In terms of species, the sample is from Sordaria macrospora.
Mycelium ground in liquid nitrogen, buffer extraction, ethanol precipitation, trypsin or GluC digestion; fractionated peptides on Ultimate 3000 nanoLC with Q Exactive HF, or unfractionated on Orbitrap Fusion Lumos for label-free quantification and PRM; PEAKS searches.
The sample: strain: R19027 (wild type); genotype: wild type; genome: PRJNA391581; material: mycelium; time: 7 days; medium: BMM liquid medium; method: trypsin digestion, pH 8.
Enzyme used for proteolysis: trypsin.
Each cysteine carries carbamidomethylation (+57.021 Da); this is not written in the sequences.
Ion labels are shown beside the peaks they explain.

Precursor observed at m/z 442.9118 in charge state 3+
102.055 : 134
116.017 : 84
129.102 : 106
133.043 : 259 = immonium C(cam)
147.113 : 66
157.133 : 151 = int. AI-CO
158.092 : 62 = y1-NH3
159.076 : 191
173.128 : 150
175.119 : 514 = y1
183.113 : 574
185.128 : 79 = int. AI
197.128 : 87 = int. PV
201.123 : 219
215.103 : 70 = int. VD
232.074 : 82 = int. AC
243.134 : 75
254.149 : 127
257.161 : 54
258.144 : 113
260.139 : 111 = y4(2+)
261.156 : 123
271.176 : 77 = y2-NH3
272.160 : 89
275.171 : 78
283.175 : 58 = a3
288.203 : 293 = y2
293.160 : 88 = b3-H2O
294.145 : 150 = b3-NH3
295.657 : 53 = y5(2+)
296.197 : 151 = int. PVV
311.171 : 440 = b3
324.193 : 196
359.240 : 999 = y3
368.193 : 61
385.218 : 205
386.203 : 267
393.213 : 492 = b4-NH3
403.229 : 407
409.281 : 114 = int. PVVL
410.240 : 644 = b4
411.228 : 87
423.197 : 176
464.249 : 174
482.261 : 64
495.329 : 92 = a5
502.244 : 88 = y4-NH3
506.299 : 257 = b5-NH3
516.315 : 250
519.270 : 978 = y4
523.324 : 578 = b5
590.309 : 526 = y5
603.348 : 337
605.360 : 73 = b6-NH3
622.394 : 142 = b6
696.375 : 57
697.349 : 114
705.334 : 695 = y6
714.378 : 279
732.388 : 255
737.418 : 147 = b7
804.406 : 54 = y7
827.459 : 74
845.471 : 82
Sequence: NPVVLVDACAIR
Estimated confidence: secure
Calculated monoisotopic mass: 1325.7126 Da
Explained intensity: 62%
Backbone bonds with an ion: 9 of 11
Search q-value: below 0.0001
Protein: Pyruvate decarboxylase (SMACR_03488, A0A8S8ZJ11)
Precursor neutral mass: 1325.714 Da
Order not shown by the fragments: N1-V3